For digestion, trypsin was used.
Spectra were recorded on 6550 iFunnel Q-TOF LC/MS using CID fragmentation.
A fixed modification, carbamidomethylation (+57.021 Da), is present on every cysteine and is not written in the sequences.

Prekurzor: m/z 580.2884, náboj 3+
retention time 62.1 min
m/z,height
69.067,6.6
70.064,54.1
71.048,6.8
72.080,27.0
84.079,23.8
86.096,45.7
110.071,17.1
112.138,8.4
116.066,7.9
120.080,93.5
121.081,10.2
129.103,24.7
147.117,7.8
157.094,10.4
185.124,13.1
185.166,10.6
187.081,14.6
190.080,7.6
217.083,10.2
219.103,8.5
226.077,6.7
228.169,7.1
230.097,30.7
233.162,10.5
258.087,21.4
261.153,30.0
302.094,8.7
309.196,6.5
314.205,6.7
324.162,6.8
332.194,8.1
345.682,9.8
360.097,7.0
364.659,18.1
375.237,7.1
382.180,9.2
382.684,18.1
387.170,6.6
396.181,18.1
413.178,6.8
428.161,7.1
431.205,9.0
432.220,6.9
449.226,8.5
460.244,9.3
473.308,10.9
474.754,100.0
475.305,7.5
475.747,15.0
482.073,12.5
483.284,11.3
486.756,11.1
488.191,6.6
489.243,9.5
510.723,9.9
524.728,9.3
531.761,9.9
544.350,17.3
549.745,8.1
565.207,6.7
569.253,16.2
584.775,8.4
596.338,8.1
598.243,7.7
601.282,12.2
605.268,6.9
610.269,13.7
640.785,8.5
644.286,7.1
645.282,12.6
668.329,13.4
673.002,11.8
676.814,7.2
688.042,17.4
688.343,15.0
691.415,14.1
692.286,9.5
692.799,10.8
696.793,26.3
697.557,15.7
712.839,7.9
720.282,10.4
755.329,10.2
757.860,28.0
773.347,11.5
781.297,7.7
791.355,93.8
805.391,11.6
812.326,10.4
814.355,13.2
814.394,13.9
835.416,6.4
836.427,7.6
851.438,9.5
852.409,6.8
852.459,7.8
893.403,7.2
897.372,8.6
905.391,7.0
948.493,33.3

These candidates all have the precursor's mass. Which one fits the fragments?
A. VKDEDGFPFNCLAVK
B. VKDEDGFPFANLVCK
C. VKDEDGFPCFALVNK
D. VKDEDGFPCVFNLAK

(C)
b and y ions matched: 7 for A, 7 for B, 12 for C and 9 for D.

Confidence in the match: 99%
Interpreted peaks:
70.064: immonium P
72.080: immonium V
84.079: immonium K-NH3
86.096: immonium L/I
120.080: immonium F
129.103: y1-H2O
228.169: b2
261.153: y2
332.194: int. FAL
387.170: b7-H2O++
396.181: b7++
473.308: y4
474.754: y8++
524.728: b9++
544.350: y5
569.253: b5-H2O
644.286: b6
688.343: int. PCFALV
691.415: y6
773.347: b7-H2O
791.355: b7
851.438: y7
948.493: y8